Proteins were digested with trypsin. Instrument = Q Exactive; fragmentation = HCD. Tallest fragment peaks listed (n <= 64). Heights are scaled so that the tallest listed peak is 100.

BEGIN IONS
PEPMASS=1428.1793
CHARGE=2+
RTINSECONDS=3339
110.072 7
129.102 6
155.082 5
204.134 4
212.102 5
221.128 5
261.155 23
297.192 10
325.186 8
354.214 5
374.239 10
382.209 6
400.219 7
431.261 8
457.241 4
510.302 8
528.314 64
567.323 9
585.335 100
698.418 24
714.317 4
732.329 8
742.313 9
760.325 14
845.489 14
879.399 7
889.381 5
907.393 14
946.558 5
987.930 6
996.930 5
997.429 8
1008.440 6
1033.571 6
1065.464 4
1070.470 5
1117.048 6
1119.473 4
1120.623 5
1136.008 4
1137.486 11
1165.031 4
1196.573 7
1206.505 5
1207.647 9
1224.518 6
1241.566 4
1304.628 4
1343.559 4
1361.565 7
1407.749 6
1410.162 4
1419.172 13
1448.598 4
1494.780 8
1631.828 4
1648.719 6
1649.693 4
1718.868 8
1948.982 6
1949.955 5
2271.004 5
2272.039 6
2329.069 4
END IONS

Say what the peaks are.
204.134 -> y2, 261.155 -> y3, 374.239 -> y4, 431.261 -> y5, 528.314 -> y6, 585.335 -> y7, 698.418 -> y8, 845.489 -> y9, 1033.571 -> y11, 1407.749 -> y15, 1494.780 -> y16, 1631.828 -> y17, 1718.868 -> y18, 1117.048 -> y22(2+), 760.325 -> b7, 907.393 -> b8, 1008.440 -> b9, 1137.486 -> b10, 1224.518 -> b11, 1361.565 -> b12, 1448.598 -> b13, 1648.719 -> b15, 2271.004 -> b21, 1136.008 -> b21(2+), 1241.566 -> b24(2+), 129.102 -> y1-H2O, 742.313 -> b7-H2O, 889.381 -> b8-H2O, 1119.473 -> b10-H2O, 1206.505 -> b11-H2O, 1343.559 -> b12-H2O, 996.930 -> b19-H2O(2+), 1070.470 -> b20-H2O(2+), 221.128 -> a2, 732.329 -> a7, 879.399 -> a8, 1419.172 -> precursor-H2O(2+), 155.082 -> internal-GP, 212.102 -> internal-GPG, 325.186 -> internal-LGPG, 382.209 -> internal-PGLGG, 110.072 -> imm H, 997.429 -> b19-H2O(2+)+i

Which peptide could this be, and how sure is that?
TFSEGTHFTESHSSLSSSTFLGPGLGGK 99%

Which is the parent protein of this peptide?
Transcription factor E2-alpha (TCF3, P15923), residues 74 to 101.

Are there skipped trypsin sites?
The peptide contains none.

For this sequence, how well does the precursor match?
+1.1 ppm, based on a calculated m/z of 1428.1778.

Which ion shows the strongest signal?
The signal at m/z 585.335 is annotated y7: the last 7 residues (GPGLGGK), charge 1+.